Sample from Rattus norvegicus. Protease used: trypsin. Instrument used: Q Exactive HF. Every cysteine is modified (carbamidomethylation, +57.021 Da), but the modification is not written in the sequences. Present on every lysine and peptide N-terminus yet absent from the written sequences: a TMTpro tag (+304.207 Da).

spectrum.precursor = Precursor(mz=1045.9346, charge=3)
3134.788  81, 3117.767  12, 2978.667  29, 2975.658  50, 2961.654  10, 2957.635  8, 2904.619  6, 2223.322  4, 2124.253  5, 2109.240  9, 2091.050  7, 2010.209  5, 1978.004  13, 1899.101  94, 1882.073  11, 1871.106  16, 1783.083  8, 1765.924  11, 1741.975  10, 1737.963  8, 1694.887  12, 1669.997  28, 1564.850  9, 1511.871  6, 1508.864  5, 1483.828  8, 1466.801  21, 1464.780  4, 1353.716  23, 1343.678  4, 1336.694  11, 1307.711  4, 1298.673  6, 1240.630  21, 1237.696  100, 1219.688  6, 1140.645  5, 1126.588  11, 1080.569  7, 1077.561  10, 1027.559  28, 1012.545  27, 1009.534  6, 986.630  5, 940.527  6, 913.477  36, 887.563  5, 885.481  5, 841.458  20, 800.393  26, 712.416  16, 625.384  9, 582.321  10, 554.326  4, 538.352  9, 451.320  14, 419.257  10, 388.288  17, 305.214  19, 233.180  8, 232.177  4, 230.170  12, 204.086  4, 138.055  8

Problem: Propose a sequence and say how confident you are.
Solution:
1) NYSMIVNNLLKPISVESSSK - high

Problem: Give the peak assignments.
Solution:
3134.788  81 ?, 3117.767  12 ?, 2978.667  29 ?, 2975.658  50 ?, 2961.654  10 ?, 2957.635  8 ?, 2904.619  6 ?, 2223.322  4 y(15), 2124.253  5 y(14), 2109.240  9 b(13), 2091.050  7 ?, 2010.209  5 y(13), 1978.004  13 ?, 1899.101  94 b(11), 1882.073  11 b(11)-17, 1871.106  16 a(11), 1783.083  8 y(11), 1765.924  11 ?, 1741.975  10 ?, 1737.963  8 ?, 1694.887  12 ?, 1669.997  28 y(10), 1564.850  9 ?, 1511.871  6 ?, 1508.864  5 ?, 1483.828  8 ?, 1466.801  21 b(10), 1464.780  4 ?, 1353.716  23 b(9), 1343.678  4 ?, 1336.694  11 b(9)-17, 1307.711  4 ?, 1298.673  6 ?, 1240.630  21 b(8), 1237.696  100 y(9), 1219.688  6 y(9)-18, 1140.645  5 y(8), 1126.588  11 b(7), 1080.569  7 ?, 1077.561  10 ?, 1027.559  28 y(7), 1012.545  27 b(6), 1009.534  6 ?, 986.630  5 ?, 940.527  6 y(6), 913.477  36 b(5), 887.563  5 ?, 885.481  5 a(5), 841.458  20 y(5), 800.393  26 b(4), 712.416  16 y(4), 625.384  9 y(3), 582.321  10 b(2), 554.326  4 a(2), 538.352  9 y(2), 451.320  14 y(1), 419.257  10 b(1), 388.288  17 ?, 305.214  19 intact tag, 233.180  8 ?, 232.177  4 ?, 230.170  12 ?, 204.086  4 ?, 138.055  8 ?

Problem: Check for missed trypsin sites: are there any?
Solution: Missed sites: 0.

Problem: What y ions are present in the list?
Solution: y1, y2, y3, y4, y5, y6, y7, y8, y9, y10, y11, y13, y14 and y15.